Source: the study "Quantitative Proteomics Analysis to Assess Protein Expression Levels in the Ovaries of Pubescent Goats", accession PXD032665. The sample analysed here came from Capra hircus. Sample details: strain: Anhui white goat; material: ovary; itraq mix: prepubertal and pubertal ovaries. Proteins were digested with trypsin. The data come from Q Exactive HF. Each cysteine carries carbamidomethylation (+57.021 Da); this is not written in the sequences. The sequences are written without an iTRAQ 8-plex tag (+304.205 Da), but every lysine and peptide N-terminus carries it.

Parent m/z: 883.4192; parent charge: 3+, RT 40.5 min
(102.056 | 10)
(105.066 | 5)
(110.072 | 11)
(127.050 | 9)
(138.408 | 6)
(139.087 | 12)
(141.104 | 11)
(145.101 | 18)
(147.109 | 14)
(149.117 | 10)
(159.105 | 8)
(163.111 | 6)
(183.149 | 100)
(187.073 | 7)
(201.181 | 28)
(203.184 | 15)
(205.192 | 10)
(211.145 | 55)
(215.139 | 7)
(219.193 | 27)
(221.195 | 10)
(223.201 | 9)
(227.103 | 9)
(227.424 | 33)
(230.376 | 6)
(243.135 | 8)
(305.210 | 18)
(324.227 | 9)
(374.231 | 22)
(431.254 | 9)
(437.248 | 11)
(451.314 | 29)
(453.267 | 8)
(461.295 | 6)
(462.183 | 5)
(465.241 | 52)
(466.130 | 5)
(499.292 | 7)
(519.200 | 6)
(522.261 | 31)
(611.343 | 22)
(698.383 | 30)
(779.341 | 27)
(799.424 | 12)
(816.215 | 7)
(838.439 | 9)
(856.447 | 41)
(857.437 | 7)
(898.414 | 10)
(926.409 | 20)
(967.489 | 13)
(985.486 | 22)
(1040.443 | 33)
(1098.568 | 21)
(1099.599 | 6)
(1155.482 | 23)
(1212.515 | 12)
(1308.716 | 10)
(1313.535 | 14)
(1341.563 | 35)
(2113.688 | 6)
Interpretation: CGPCFNNGEPILEGTSCK (90%)
Modified residues: only the fixed ones; Calculated mass: 2647.2654 Da; Precursor mass error: -11.2 ppm; Order taken from the database: P3-C4, N7-E9, P10-I11
Explained peaks:
Imm-E	102.056
tag ion	305.210
int. PIL	324.227
a1	437.248
y1	451.314
int. EPIL	453.267
b1	465.241
int. PCFN	519.200
b2	522.261
y2	611.343
y3	698.383
b4	779.341
y4	799.424
y5-H2O	838.439
y5	856.447
a5	898.414
b5	926.409
y6-H2O	967.489
y6	985.486
b6	1040.443
y7	1098.568
y9	1308.716